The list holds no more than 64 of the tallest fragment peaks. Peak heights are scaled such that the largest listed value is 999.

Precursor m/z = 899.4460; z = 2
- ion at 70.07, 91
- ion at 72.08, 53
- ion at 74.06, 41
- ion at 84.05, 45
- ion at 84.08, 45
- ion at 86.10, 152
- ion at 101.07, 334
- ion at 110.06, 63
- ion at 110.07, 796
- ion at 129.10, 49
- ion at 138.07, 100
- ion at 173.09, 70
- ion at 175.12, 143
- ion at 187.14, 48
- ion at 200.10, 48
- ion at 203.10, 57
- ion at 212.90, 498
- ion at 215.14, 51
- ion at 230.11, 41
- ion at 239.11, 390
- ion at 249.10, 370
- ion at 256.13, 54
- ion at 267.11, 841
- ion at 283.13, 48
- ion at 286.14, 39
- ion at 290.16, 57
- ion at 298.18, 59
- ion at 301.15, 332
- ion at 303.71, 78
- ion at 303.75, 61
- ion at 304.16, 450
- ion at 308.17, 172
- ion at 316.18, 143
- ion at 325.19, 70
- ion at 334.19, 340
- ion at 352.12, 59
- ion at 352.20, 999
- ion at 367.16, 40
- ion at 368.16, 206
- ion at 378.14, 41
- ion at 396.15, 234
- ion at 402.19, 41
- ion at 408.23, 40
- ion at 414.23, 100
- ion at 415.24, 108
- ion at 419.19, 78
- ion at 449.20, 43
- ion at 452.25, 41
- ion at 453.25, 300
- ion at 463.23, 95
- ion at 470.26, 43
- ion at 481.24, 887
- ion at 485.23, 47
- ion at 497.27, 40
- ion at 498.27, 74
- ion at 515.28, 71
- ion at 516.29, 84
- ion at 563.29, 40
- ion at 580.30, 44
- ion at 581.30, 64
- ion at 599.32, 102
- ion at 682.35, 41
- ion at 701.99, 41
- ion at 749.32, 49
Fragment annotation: imm(P) at 70.07, imm(V) at 72.08, imm(T) at 74.06, imm(E-H2O) at 84.05, imm(L/I) at 86.10, imm(Q) at 101.07, imm(H) at 110.07, y1 at 175.12, a2 at 187.14, b2 at 215.14, internal TH at 239.11, internal HE-H2O at 249.10, internal PTG at 256.13, internal HE at 267.11, y2 at 304.16, b3-H2O at 334.19, b3 at 352.20, internal THE at 368.16, y3 at 419.19, a4 at 453.25, b4-H2O at 463.23, internal PTGIT at 470.26, b4 at 481.24, y6 at 749.32
Proposed peptide: LTHEPTGITVAMQDER
Certainty: 90%
PTMs: none | Molecular formula: C75H124N22O27S | Theoretical neutral mass: 1796.8727 Da | Backbone bonds with an ion: 7 of 15 | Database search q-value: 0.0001 | From protein: Peptide chain release factor 1 (prfA, A0A3F3HEV7) | Precursor neutral mass: 1796.877 Da

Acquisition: Source organism: Fructobacillus tropaeoli. Recorded for this sample: strain: CRL 2034; material: cell-free extract; medium: MRSf; time: 24 h growth; extract: size-exclusion chromatography selenium peak fraction, trypsin digest. Cleaved with trypsin. Acquisition details: instrument Q Exactive HF, fragmentation HCD.